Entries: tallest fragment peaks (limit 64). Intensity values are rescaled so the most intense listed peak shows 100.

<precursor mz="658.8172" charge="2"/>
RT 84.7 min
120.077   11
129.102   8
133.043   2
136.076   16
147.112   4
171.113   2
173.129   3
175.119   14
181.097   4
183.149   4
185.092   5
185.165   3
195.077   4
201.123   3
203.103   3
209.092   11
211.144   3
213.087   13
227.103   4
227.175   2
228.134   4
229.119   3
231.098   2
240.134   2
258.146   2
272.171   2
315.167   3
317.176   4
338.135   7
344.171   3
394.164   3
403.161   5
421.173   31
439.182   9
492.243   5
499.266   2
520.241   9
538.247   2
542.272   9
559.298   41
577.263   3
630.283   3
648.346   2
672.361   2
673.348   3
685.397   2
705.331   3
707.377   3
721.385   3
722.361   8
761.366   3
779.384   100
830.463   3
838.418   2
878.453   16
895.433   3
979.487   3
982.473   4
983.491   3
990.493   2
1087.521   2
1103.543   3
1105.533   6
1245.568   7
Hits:
1. (pyro)-QPETVGYPTWR (prob. 99%)
Mods: cyclisation to pyroglutamate on the N-terminus | Chemical formula: C61H85N15O18 | Precursor error: +0.1 ppm | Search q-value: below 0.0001 | Residues whose order the peaks leave open: Q1-P2, P8-W10
Peak annotations:
y1 175.119
y4 559.298
y5 722.361
y6 779.384
y7 878.453
b2 209.092
b3 338.135
b4 439.182
b5 538.247
y2-NH3 344.171
y4-NH3 542.272
y5-NH3 705.331
y6-H2O 761.366
b4-H2O 421.173
b5-H2O 520.241
b6-H2O 577.263
a2 181.097
int TV-CO 173.129
int TV 201.123
int ET-CO 203.103
int ET-H2O 213.087
int PE 227.103
int ET 231.098
int TVG-H2O 240.134
int TVG 258.146
immonium Y 136.076

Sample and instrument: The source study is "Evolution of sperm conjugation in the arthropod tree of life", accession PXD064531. Experimental condition: organism: Cuerna striata; material: spermatostyles (pooled from several males); extract: SDS-PAGE gel slice, in-gel tryptic digest; fraction: gel slice 4. Proteolytic enzyme: trypsin. Recorded on Orbitrap Fusion Lumos.